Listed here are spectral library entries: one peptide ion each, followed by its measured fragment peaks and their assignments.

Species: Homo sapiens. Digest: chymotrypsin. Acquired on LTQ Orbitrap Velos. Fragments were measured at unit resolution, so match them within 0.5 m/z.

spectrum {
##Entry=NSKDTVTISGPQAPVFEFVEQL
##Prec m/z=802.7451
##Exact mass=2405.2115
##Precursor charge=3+
n	Ion m/z	abundance (%)	Ion
1	574.4	18
2	621.2	14
3	645.4	23	b6
4	671.4	18
5	673.5	35
6	688.7	25
7	716.6	19
8	746.7	15
9	748.6	19	b15++
10	753.4	15
11	767.8	17
12	774.2	19
13	775.5	28
14	776.8	28
15	780.8	14
16	781.8	17
17	784.6	63
18	785.5	100
19	786.5	17
20	788.1	15
21	791.5	25
22	793.9	18
23	859.6	21	b8
24	881.7	27
25	886.8	21	b17++
26	911.7	15	y7
27	946.7	15	b9
28	960.7	20
29	1000.9	39	b19-H2O++
30	1009.8	80	b19++
31	1010.6	19
32	1065.7	14
33	1074.4	78	b20++
34	1075.2	25
35	1098.0	16
36	1107.8	24	y9
37	1108.7	16	y9 isotope
38	1129.6	28
39	1138.5	49	b21++
40	1139.3	17
}
Confidence: 99%

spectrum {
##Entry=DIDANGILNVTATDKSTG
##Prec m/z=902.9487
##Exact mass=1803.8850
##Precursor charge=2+
n	Ion m/z	abundance (%)	Ion
1	608.3	32	y6
2	679.4	27	y7
3	682.5	16	b7-NH3
4	699.3	23	b7
5	780.5	60	y8
6	781.5	11	y8 isotope
7	789.0	28	y16++
8	792.1	11
9	795.4	16	b8-NH3
10	806.3	22
11	812.6	20	b8
12	815.2	37	b16++
13	847.8	24
14	849.8	12
15	850.6	16
16	856.7	62
17	857.5	11
18	865.7	39	b17++
19	866.8	12
20	867.7	30
21	875.8	18
22	876.8	22
23	879.7	16
24	880.8	11
25	884.8	94
26	885.6	100
27	893.8	22
28	993.6	40	y10
29	994.6	15	y10 isotope
30	1008.4	20
31	1025.6	36	b10
32	1026.6	12	b10 isotope
33	1106.7	46	y11
34	1107.6	16	y11 isotope
35	1126.7	21	b11
36	1197.7	16	b12
37	1276.8	20	y13
38	1279.6	12
39	1298.8	14	b13
40	1390.9	12	y14
}
Confidence: 99%